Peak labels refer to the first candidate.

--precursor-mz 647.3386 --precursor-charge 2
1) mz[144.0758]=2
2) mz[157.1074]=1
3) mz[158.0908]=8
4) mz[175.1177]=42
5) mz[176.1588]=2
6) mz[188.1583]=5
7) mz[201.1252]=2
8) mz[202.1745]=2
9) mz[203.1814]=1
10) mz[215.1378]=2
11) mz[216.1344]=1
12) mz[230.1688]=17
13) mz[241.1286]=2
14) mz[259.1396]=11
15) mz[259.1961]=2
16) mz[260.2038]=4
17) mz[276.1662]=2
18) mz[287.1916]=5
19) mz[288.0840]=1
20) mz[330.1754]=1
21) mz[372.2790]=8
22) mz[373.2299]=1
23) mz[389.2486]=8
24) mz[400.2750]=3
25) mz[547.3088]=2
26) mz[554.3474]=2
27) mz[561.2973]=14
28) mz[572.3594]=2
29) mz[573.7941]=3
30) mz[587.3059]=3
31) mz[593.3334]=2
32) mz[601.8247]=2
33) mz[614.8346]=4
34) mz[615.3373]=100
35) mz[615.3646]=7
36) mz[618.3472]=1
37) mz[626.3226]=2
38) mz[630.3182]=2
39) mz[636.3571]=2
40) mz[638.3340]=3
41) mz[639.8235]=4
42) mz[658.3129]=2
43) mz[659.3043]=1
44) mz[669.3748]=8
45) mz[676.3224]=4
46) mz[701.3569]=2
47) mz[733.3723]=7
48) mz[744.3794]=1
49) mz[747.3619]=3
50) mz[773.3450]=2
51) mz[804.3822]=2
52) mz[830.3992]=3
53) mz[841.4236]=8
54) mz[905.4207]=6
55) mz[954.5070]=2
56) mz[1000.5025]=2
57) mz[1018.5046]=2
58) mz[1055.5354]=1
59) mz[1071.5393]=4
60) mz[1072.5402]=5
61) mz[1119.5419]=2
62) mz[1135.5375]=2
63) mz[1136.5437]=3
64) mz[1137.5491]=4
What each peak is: y(1)-H2O at 157.1074; y(1)-NH3 at 158.0908; y(1) at 175.1177; whole tag at 230.1688; y(2)-NH3 at 259.1396; a(1) at 259.1961; y(2) at 276.1662; b(1) at 287.1916; internal-N(deam)GD at 288.0840; a(2) at 372.2790; y(3) at 389.2486; b(2) at 400.2750; b(3) at 547.3088; b(4)-CH4SO at 554.3474; y(5) at 561.2973; parent-CH4SO 2+ at 615.3373; b(4) at 618.3472; parent-H2O 2+ at 638.3340; y(6)-H2O at 658.3129; y(6)-NH3 at 659.3043; b(5)-CH4SO at 669.3748; y(6) at 676.3224; b(5) at 733.3723; y(7) at 747.3619; y(8)-CH4SO at 830.3992; b(7)-CH4SO at 841.4236; b(7) at 905.4207; b(8)-CH4SO at 954.5070; b(8)-H2O at 1000.5025; b(8) at 1018.5046; b(9) at 1119.5419
Interpretation: (tmt)-GIM(ox)AN(deam)GDLTR
Reliability: high, 99%
Molecular formula: C50[13C]4H93N14[15N]O19S; Precursor error: +2.2 ppm; Intensity explained: 77%; Bond coverage: 8 of 9; Precursor neutral mass: 1292.663 Da

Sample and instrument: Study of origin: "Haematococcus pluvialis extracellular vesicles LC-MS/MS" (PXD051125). Digestion enzyme: trypsin.